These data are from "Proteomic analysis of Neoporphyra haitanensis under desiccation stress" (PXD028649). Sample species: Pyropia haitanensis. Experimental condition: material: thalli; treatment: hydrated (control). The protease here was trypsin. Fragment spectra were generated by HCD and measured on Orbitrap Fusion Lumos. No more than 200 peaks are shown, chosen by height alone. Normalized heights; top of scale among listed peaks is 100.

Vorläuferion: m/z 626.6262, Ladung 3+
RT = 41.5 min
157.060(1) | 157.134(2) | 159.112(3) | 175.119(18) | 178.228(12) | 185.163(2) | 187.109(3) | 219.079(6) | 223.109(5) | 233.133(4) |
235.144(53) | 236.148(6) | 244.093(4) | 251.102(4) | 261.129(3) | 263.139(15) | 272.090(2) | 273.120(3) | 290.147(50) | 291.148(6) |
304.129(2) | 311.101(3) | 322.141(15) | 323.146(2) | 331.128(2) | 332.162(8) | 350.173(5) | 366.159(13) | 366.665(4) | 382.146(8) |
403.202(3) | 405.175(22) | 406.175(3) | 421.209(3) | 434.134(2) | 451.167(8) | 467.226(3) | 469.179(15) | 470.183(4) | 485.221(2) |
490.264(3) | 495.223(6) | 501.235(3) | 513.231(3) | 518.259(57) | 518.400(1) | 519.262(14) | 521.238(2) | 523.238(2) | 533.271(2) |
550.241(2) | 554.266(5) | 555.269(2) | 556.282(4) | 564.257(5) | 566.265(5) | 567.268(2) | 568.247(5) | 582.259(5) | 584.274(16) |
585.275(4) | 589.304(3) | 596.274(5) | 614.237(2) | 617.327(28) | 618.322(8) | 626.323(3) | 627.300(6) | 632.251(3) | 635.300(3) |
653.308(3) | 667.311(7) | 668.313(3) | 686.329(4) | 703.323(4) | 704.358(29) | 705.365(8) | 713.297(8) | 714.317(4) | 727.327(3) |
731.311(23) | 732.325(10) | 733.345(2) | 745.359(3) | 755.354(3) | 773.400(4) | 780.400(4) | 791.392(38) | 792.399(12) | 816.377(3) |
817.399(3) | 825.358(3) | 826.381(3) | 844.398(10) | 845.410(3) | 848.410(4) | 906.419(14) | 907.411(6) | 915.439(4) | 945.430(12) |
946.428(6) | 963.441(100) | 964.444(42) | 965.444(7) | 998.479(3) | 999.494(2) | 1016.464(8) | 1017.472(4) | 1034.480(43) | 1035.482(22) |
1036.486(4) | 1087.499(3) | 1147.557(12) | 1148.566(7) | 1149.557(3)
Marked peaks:
175.119,y1
290.147,y2
405.175,y3
518.259,y4
617.327,y5
704.358,y6
791.392,y7
906.419,y8
963.441,y9
1034.480,y10
1147.557,y11
263.139,b2
350.173,b3
513.231,b4
584.274,b5
731.311,b6
844.398,b7
915.439,b8
273.120,y2-NH3
501.235,y4-NH3
945.430,y9-H2O
1016.464,y10-H2O
332.162,b3-H2O
495.223,b4-H2O
566.265,b5-H2O
667.311,b6-CH4SO
713.297,b6-H2O
780.400,b7-CH4SO
826.381,b7-H2O
235.144,a2
556.282,a5
159.112,internal-VS-CO
187.109,internal-VS
219.079,internal-AM(ox)
223.109,internal-SY-CO
233.133,internal-M(ox)I-CO
244.093,internal-AGD
251.102,internal-SY
261.129,internal-M(ox)I
304.129,internal-SYA-H2O
322.141,internal-SYA
331.128,internal-AGDS
382.146,internal-YAM(ox)
403.202,internal-AM(ox)IA
421.209,internal-VSYA
469.179,internal-SYAM(ox)
236.148,a2 13C
291.148,y2 13C
323.146,internal-SYA 13C
406.175,y3 13C
470.183,internal-SYAM(ox) 13C
519.262,y4 13C
567.268,b5-H2O 13C
585.275,b5 13C
668.313,b6-CH4SO 13C
705.365,y6 13C
792.399,y7 13C
946.428,y9-H2O 13C
964.444,y9 13C
965.444,y9 13C2
1017.472,y10-H2O 13C
1035.482,y10 13C
1036.486,y10 13C2
1148.566,y11 13C
Proposed peptide: YVSYAM(ox)IAGDSSVLDDR (99%)
PTMs: oxidation on M6; Formula: C80H124N20O30S; Calculated mass: 1876.8513 Da; Error: +2.9 ppm; Intensity explained: 81%; Bonds covered: 15 of 16; Precursor neutral mass: 1876.857 Da; Order not fixed by the main ion series: Y1-V2